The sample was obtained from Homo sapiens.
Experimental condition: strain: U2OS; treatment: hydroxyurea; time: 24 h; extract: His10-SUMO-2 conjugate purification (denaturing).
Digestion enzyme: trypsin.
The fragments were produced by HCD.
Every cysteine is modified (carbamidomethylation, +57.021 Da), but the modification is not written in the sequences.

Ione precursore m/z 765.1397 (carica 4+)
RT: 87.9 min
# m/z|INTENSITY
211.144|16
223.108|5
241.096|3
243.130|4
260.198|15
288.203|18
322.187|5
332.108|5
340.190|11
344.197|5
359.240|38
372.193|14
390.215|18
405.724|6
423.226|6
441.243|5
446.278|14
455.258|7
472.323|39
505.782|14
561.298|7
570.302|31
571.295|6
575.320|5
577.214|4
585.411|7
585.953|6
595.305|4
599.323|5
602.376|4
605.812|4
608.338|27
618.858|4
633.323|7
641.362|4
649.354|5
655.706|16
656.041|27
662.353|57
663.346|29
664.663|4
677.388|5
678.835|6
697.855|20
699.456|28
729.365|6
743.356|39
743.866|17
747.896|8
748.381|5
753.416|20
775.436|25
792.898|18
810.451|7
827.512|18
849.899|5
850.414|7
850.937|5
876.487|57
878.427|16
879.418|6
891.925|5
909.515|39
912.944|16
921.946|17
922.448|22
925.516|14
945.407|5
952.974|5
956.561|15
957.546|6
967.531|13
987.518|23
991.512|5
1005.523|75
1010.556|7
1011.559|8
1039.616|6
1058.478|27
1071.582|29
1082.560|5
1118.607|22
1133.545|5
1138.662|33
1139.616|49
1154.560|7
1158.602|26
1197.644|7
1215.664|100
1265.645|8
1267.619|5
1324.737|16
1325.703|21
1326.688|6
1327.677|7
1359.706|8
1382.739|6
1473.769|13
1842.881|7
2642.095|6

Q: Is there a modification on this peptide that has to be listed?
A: No, none.

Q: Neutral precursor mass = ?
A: 3056.530 Da, the result of (m/z minus 1.00728) times 4.

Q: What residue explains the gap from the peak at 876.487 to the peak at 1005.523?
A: The residue matching the gap of 129.036 is glutamate (E), residue mass 129.043.

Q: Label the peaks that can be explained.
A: 211.144 -> internal PI; 260.198 -> y2; 322.187 -> b3; 340.190 -> internal PIE; 405.724 -> b7++; 446.278 -> y3; 455.258 -> b8++; 505.782 -> b9++; 561.298 -> b10-H2O++; 570.302 -> b10++; 575.320 -> y4; 585.953 -> b15+++; 599.323 -> y10-H2O++; 608.338 -> y10++; 662.353 -> y5; 663.346 -> b11++; 743.356 -> b12++; 753.416 -> b6; 775.436 -> y6; 792.898 -> b13++; 810.451 -> b7; 876.487 -> y7; 878.427 -> b15++; 909.515 -> b8; 912.944 -> b16-H2O++; 921.946 -> b16++; 922.448 -> b16++ 13C; 987.518 -> y8-H2O; 1005.523 -> y8; 1010.556 -> b9; 1011.559 -> b9 13C; 1118.607 -> y9; 1133.545 -> b20-NH3++; 1139.616 -> b10; 1197.644 -> y10-H2O; 1215.664 -> y10; 1359.706 -> y12; 1473.769 -> y13; 1842.881 -> b16

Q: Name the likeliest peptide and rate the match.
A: AHLRQFGVTEWCVNGSPIETLSEWIK
Estimated confidence: 99%

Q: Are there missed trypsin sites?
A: Yes: after R4 (1 in all).

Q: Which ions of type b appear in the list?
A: b3, b6, b7, b8, b9, b10, b11, b12, b13, b15 and b16.